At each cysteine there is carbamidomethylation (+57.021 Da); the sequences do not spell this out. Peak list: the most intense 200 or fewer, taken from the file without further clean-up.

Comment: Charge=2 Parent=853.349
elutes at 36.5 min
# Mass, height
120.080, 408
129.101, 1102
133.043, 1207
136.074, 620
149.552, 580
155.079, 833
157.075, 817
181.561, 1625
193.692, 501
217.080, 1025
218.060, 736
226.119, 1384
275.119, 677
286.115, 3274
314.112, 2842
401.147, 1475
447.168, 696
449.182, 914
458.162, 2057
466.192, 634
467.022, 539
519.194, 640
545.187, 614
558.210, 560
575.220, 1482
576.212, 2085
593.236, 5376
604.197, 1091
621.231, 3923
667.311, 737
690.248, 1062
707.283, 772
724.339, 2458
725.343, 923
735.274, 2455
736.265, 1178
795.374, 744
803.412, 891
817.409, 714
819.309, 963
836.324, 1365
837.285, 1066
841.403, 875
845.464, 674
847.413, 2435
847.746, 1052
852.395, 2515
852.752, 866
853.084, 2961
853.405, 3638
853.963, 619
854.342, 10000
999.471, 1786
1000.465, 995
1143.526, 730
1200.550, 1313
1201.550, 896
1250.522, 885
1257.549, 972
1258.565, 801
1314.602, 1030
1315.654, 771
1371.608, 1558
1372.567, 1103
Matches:
  SSCGGGGGSFGAGGGFGSRS	probable
Modifications: only the fixed ones; Molecular formula: C67H100N24O27S; Calculated mass: 1704.6910 Da; Intensity explained: 16%; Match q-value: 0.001; Protein match: Keratin, type II cytoskeletal 1 (KRT1, P04264); Protein positions: 47-66; Measured neutral mass: 1704.683 Da; Order not fixed by the main ion series: S1-C3, G8-S9, F10-G11, G14-S20
Peaks accounted for: 667.311 = y7, 724.339 = y8, 795.374 = y9, 999.471 = y11, 1143.526 = y13, 1200.550 = y14, 1257.549 = y15, 1314.602 = y16, 1371.608 = y17, 545.187 = b7-H2O, 120.080 = Imm-F, 133.043 = Imm-C(cam), 725.343 = y8 isotope, 1201.550 = y14 isotope

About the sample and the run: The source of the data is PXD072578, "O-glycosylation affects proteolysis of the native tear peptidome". Sample species: Homo sapiens. Recorded for this sample: material: tear fluid; extract: endogenous peptides (10 kDa filtrate). Enzyme: none (no digestion step). Acquisition: HCD on Orbitrap Eclipse.